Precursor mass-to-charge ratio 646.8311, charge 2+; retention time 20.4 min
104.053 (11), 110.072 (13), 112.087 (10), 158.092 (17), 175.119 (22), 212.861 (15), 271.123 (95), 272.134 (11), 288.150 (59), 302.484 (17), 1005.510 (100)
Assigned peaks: 104.053 [Imm-M]; 112.087 [Imm-R-NH3]; 158.092 [y1-NH3]; 175.119 [y1]; 271.123 [b2-NH3]; 272.134 [y3-NH3]; 288.150 [b2]; 1005.510 [y10]
Match: MRPTQGVSFGGR (60%); or something unlisted (40%)
Measured neutral mass: 1291.648 Da

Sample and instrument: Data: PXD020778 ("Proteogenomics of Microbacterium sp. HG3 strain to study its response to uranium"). Material from Microbacterium sp. was analysed. Sample conditions: strain: HG3. The digesting enzyme was trypsin. Run on Q Exactive HF.